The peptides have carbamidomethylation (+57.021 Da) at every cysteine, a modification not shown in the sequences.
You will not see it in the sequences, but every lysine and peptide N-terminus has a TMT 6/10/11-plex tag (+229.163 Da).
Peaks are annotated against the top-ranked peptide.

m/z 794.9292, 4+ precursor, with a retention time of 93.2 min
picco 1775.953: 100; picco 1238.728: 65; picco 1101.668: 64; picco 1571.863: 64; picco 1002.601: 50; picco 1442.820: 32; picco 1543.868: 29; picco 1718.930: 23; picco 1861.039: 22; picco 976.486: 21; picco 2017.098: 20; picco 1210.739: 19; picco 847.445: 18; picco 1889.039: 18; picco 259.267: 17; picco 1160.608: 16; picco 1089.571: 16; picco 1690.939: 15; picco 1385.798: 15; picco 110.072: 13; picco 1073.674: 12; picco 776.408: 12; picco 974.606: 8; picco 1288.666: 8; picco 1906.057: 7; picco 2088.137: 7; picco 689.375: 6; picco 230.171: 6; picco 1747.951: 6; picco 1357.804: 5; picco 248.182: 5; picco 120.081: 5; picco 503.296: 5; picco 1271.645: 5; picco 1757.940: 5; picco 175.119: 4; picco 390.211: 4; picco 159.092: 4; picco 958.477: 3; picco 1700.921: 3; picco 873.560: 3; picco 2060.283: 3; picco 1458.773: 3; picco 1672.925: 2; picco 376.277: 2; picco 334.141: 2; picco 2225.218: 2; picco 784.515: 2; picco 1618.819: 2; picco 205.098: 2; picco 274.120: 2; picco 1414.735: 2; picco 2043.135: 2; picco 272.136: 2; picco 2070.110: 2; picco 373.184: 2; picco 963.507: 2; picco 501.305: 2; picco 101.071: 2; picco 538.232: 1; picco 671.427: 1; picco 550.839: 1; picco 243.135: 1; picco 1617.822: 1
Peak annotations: 101.071 = immonium Q; 110.072 = immonium H; 120.081 = immonium F; 159.092 = immonium W; 175.119 = y1; 205.098 = FG internal; 230.171 = tag ion; 243.135 = LE internal; 272.136 = y2-NH3; 274.120 = SW internal; 334.141 = FGE internal; 373.184 = y3-NH3; 390.211 = y3; 503.296 = y4; 689.375 = y5; 776.408 = y6; 847.445 = y7; 873.560 = b5; 958.477 = y8-H2O; 974.606 = a6; 976.486 = y8; 1002.601 = b6; 1073.674 = a7; 1089.571 = y9; 1101.668 = b7; 1160.608 = y10; 1210.739 = a8; 1238.728 = b8; 1271.645 = y11-NH3; 1288.666 = y11; 1357.804 = a9; 1385.798 = b9; 1442.820 = b10; 1458.773 = y13; 1543.868 = a11; 1571.863 = b11; 1690.939 = a12; 1700.921 = b12-H2O; 1718.930 = b12; 1747.951 = a13; 1757.940 = b13-H2O; 1775.953 = b13; 1861.039 = a14; 1889.039 = b14; 2017.098 = b15; 2070.110 = b16-H2O; 2088.137 = b16
Peptide: AKGGTEVHFGEFGIQALEASWITNR - 99%
Formula: C138[13C]8H224N36[15N]2O41
Theoretical neutral mass: 3175.6820 Da
Precursor error: +1.8 ppm
Matched intensity: 93%
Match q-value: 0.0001

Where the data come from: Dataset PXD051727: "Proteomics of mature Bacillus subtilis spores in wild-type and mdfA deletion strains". In terms of species, the sample is from Bacillus subtilis PY79. Conditions of this sample: strain: PY79; material: mature spores; extract: high pH reversed-phase peptide fraction; fraction: 6. For digestion, trypsin was used. The instrument used was Orbitrap Fusion.